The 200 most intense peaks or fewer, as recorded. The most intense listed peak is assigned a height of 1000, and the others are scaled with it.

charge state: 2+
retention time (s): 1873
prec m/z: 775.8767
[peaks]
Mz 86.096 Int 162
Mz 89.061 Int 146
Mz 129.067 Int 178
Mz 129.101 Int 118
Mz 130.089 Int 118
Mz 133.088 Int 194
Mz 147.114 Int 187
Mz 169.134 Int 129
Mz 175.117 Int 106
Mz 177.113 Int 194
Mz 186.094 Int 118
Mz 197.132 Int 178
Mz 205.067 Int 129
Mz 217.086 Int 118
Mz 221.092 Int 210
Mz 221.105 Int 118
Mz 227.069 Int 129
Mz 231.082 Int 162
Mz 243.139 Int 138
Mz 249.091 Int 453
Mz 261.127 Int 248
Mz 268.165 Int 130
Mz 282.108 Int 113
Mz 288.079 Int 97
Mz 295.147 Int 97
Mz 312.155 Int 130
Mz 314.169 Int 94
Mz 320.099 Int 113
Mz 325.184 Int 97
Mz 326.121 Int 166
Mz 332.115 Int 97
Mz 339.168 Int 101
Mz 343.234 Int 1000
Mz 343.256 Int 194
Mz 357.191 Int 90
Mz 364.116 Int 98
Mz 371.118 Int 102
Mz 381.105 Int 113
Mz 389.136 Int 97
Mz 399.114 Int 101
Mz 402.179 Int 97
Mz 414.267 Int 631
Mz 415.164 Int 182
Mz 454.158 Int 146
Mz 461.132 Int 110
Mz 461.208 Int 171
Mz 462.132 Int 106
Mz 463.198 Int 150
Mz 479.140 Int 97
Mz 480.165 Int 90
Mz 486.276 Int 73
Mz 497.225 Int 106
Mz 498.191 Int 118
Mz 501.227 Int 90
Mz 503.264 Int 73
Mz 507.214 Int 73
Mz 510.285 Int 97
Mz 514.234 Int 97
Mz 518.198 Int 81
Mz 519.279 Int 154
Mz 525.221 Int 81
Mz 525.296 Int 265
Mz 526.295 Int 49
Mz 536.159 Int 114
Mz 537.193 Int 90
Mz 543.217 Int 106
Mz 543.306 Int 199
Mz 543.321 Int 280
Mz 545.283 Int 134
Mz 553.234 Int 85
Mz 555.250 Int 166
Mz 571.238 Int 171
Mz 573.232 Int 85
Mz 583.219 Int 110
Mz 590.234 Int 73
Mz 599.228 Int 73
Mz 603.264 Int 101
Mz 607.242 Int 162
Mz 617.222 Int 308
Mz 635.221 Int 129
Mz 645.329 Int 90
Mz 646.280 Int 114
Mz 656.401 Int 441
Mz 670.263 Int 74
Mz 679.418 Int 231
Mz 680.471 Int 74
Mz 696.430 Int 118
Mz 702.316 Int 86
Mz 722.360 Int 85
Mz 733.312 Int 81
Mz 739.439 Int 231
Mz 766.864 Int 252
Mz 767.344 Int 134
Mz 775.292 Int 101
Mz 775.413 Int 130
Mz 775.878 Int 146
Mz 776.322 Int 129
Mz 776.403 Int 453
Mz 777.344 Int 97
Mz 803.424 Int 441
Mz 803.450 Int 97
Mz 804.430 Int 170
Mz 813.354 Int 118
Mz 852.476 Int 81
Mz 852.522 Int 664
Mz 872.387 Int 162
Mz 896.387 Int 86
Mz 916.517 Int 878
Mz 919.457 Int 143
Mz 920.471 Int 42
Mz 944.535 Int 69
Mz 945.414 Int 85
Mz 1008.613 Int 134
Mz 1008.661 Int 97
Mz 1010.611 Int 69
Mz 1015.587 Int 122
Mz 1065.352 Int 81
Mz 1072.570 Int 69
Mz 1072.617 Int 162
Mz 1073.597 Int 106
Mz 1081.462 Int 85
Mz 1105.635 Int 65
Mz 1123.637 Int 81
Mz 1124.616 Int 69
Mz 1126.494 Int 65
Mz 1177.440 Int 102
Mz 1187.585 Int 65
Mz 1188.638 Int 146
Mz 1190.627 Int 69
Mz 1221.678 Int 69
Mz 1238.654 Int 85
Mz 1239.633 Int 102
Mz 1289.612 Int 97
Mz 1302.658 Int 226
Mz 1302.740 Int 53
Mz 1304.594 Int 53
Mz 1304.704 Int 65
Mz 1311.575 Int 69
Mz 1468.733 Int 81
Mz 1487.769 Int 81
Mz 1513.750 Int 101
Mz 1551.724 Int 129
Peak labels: 147.11 [y1] | 343.23 [y3] | 414.27 [y4] | 543.32 [y5] | 656.40 [y6] | 803.42 [y7] | 916.52 [y8] | 1015.59 [y9] | 1072.62 [y10] | 1302.66 [y12] | 249.09 [b2] | 364.12 [b3] | 479.14 [b4] | 536.16 [b5] | 635.22 [b6] | 129.10 [y1-H2O] | 130.09 [y1-NH3] | 525.30 [y5-H2O] | 739.44 [y7-CH4SO] | 852.52 [y8-CH4SO] | 1008.61 [y10-CH4SO] | 1123.64 [y11-CH4SO] | 1238.65 [y12-CH4SO] | 231.08 [b2-H2O] | 461.13 [b4-H2O] | 571.24 [b6-CH4SO] | 617.22 [b6-H2O] | 221.09 [a2] | 607.24 [a6] | 766.86 [parent-H2O^2] | 767.34 [parent-NH3^2] | 775.88 [parent^2] | 169.13 [internal-PV-CO] | 197.13 [internal-PV] | 217.09 [internal-TD] | 243.14 [internal-LE] | 261.13 [internal-LM(ox)] | 268.17 [internal-APV] | 288.08 [internal-DDG] | 314.17 [internal-LEA] | 389.14 [internal-TDDG] | 461.21 [internal-M(ox)LEA] | 86.10 [imm L/I] | 526.30 [y5-H2O iso1] | 804.43 [y7 iso1]
Top candidate: M(ox)TDDGVLM(ox)LEAPVK
P(correct): 0.99
Source protein: Heat shock protein (HSP-25_2, A0A922LY55) | Protein positions: 202-215 | Species: Schistosoma haematobium | Precursor neutral mass: 1549.739 Da | Residues whose order the peaks leave open: M1-T2, P12-V13

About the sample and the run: Source species: Schistosoma haematobium. Adult/egg ES from 72 h serum-free Basch culture, tegument by freeze/thaw/vortex, SEA by urea/SDS lysis; OFFGEL fractionation (24 fractions) or in-solution trypsin digest; C18 nanoLC, TripleTOF 5600 DDA (IDA, top 20). Recorded for this sample: run type: fraction series; strain: Egyptian strain; extract: OFFGEL fraction, trypsin digest; fraction: 4. Peptides were generated by digestion with trypsin. Acquired on TripleTOF 5600.